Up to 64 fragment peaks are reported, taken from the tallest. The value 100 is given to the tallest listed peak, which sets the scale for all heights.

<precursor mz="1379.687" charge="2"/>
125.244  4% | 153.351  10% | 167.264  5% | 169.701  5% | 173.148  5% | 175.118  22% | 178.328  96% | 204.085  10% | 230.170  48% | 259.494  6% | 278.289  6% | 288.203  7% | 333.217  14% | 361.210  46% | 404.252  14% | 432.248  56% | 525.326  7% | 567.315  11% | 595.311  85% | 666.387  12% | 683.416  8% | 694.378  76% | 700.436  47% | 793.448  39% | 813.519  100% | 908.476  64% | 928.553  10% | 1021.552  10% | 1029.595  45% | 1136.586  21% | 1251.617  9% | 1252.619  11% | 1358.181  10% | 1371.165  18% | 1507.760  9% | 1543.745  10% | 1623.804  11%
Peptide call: (+229.16)-MAYVVDLDDEYADTDIPTTLIR 99%
Calculated mass: 2757.3622 Da | Backbone bonds with an ion: 15 of 21 | Source protein: Protein Red (IK, Q13123) | Residues: 237-258 | Taxon: Homo sapiens | Residues whose order the peaks leave open: E10-D13, P17-L20
Assigned peaks: 175.118 = y1, 288.203 = y2, 700.436 = y6, 813.519 = y7, 928.553 = y8, 1029.595 = y9, 1507.760 = y13, 361.210 = b1, 432.248 = b2, 595.311 = b3, 694.378 = b4, 793.448 = b5, 908.476 = b6, 1021.552 = b7, 1136.586 = b8, 1251.617 = b9, 333.217 = a1, 404.252 = a2, 567.315 = a3, 666.387 = a4, 1371.165 = p-NH3 2+, 230.170 = tag ion, 1252.619 = b9 isotope

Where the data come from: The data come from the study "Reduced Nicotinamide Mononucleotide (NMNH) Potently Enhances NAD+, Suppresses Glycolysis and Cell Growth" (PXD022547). Source species: Homo sapiens. The study tests whether reduced nicotinamide mononucleotide (NMNH) raises NAD+ and NADH more strongly than NMN and how it affects glycolysis, the TCA cycle and cell growth. Proteomics of human cultured cells treated with NMNH or control used TMT sixplex labelling, so each run holds a mix of conditions, apparently split into HPLC fractions. Sample conditions: material: cultured cells. Digestion of the proteins employed trypsin. The instrument in this experiment was Orbitrap Fusion Lumos; ions were fragmented by HCD.